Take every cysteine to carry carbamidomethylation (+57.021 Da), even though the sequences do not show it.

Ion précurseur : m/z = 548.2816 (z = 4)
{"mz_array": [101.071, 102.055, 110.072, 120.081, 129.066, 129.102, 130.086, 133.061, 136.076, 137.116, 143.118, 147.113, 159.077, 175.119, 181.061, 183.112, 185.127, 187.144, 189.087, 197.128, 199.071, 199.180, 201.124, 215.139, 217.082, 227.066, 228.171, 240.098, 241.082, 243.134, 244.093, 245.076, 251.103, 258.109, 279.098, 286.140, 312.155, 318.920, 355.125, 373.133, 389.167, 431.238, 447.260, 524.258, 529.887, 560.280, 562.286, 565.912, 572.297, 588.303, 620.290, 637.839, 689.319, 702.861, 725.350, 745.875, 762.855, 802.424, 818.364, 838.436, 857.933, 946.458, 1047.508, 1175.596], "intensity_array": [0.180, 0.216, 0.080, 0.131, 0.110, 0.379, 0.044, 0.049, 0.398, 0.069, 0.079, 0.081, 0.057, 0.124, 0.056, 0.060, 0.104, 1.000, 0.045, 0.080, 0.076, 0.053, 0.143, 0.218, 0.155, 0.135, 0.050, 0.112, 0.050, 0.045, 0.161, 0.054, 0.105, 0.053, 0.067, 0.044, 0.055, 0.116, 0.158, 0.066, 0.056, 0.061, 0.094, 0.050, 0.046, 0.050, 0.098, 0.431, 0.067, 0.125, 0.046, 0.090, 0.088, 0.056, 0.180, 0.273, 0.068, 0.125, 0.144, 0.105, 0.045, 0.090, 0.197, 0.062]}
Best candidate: TLEDQLSELKSKEEEQQR (99%)
Mods: none
Formula: C90H152N26O37
Error: +7.4 ppm
Intensity explained: 39%
From protein: Myosin-2 (MYH2, Q9UKX2)
Protein positions: 1257-1274
Protein's organism: Homo sapiens
Residues whose order the peaks leave open: T1-L2, E3-Q5, S7-E8, L9-S11
What each peak is: immonium Q at 101.071, immonium E at 102.055, y1 at 175.119, a2 at 187.144, b2-H2O at 197.128, b2 at 215.139, internal-EDQ-H2O at 355.125, internal-EDQ at 373.133, y3 at 431.238, y4 at 560.280, y9-H2O++ at 572.297, y10++ at 637.839, y5 at 689.319, y12++ at 745.875, y13++ at 802.424, y6 at 818.364, y14-NH3++ at 857.933, y7 at 946.458

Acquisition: Source species: Homo sapiens. Recorded for this sample: material: breast tumour tissue (FFPE) spiked with super-SILAC mix. The enzyme used for digestion was trypsin. Fragmentation mode: HCD.